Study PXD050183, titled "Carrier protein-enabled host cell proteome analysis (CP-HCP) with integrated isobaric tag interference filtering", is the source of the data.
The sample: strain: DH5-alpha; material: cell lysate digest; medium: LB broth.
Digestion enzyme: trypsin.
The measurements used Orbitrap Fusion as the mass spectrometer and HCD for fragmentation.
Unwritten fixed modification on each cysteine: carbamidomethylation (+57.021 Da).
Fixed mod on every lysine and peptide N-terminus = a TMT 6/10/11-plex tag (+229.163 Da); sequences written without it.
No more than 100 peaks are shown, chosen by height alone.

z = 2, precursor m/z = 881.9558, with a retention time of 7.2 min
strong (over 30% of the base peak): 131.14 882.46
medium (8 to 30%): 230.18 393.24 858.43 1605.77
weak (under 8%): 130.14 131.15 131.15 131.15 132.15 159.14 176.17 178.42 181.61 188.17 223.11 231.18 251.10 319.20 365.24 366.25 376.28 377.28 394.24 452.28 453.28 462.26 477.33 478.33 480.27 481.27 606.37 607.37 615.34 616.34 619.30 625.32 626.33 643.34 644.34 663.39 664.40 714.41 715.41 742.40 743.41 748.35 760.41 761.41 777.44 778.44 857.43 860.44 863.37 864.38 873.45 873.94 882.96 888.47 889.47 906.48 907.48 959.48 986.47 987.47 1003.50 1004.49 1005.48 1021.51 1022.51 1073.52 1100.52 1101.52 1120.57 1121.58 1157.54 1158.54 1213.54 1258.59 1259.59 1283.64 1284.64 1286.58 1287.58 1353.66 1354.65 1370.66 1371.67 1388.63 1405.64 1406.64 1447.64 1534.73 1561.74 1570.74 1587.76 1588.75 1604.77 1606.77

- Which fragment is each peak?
  m/z 376.28: y1
m/z 477.33: y2
m/z 606.37: y3
m/z 663.39: y4
m/z 777.44: y5
m/z 906.48: y6
m/z 1021.51: y7
m/z 1120.57: y8
m/z 1283.64: y9
m/z 1370.66: y10
m/z 393.24: b1
m/z 480.27: b2
m/z 643.34: b3
m/z 742.40: b4
m/z 857.43: b5
m/z 986.47: b6
m/z 1100.52: b7
m/z 1157.54: b8
m/z 1286.58: b9
m/z 760.41: y5-NH3
m/z 888.47: y6-H2O
m/z 1003.50: y7-H2O
m/z 1004.49: y7-NH3
m/z 1353.66: y10-NH3
m/z 462.26: b2-H2O
m/z 625.32: b3-H2O
m/z 365.24: a1
m/z 452.28: a2
m/z 615.34: a3
m/z 714.41: a4
m/z 1258.59: a9
m/z 873.45: precursor-NH3^2+
m/z 223.11: int(SY-CO)
m/z 251.10: int(SY)
m/z 130.14: reporter ion
m/z 131.14: reporter ion
m/z 131.15: reporter ion
m/z 131.15: reporter ion
m/z 131.15: reporter ion
m/z 366.25: a1 M+1
m/z 377.28: y1 M+1
m/z 394.24: b1 M+1
m/z 453.28: a2 M+1
m/z 478.33: y2 M+1
m/z 481.27: b2 M+1
m/z 607.37: y3 M+1
m/z 616.34: a3 M+1
m/z 626.33: b3-H2O M+1
m/z 644.34: b3 M+1
m/z 664.40: y4 M+1
m/z 715.41: a4 M+1
m/z 743.41: b4 M+1
m/z 761.41: y5-NH3 M+1
m/z 778.44: y5 M+1
m/z 889.47: y6-H2O M+1
m/z 907.48: y6 M+1

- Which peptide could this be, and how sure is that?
  1) YSYVDENGETK, probability 99%

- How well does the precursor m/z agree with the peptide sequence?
  The error is +8.1 ppm relative to the theoretical m/z of 881.9486.